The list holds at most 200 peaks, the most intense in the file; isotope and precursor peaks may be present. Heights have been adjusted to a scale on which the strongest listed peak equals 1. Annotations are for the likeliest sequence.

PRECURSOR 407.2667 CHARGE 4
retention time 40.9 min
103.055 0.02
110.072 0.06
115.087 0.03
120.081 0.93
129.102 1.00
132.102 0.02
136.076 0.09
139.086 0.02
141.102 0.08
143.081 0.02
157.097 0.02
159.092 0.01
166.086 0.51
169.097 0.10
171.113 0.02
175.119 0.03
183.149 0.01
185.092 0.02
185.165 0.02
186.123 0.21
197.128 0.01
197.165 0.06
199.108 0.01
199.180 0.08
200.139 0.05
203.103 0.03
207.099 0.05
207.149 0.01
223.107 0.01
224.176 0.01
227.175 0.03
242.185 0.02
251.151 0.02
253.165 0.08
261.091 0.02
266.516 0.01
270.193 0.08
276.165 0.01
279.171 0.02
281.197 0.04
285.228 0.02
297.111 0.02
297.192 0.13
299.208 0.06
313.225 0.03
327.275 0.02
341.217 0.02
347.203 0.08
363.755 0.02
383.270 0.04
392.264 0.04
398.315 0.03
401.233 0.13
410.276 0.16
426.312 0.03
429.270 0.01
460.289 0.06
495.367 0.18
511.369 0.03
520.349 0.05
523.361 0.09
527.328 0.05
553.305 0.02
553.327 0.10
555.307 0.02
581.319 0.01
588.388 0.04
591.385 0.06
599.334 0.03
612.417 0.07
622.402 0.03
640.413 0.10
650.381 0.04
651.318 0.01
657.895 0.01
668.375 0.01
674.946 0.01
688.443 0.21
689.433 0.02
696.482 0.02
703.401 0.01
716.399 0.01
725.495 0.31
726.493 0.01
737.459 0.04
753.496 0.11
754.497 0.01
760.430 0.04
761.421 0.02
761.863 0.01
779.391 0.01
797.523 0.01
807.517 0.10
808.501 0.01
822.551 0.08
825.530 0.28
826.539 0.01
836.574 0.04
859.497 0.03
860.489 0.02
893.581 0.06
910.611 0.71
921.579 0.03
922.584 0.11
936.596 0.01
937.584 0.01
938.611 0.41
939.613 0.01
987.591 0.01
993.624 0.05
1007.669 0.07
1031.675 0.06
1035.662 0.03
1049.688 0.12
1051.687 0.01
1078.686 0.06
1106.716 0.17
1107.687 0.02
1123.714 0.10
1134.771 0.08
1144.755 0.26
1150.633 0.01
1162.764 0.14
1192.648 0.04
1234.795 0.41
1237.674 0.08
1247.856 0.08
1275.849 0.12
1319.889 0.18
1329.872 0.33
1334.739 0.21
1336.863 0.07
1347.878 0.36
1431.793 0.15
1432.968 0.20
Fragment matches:
166.086: y1
279.171: y2
520.349: y4
591.385: y5
688.443: y6
186.123: b2
299.208: b3
696.482: b6
825.530: b7
938.611: b8
1035.662: b9
1234.795: b11
1347.878: b12
169.097: b2-NH3
281.197: b3-H2O
141.102: b3-H2O^2
807.517: b7-H2O
808.501: b7-NH3
921.579: b8-NH3
1329.872: b12-H2O
1007.669: a9
1319.889: a12
297.192: PAK internal
313.225: AKI internal
410.276: IPAK internal
511.369: KIIR internal
523.361: PAKII internal
527.328: IRKE internal
120.081: imm(F)
826.539: b7 iso1
939.613: b8 iso1
Call: GKIIRKEIPAKIIF
Certainty: 99%
PTMs: none; Theoretical neutral mass: 1625.0392 Da; Cleavages seen: 10 of 13; Protein's organism: Mus musculus

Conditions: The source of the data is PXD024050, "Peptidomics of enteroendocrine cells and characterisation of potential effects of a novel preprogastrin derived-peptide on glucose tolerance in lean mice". Sample: Mus musculus. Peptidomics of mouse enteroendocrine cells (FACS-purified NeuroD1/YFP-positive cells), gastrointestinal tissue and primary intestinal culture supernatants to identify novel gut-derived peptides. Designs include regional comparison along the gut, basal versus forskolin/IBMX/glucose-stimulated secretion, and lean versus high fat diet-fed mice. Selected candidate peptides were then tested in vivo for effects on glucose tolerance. No protease digestion was performed before the peptides were measured. Analysis was carried out on Q Exactive.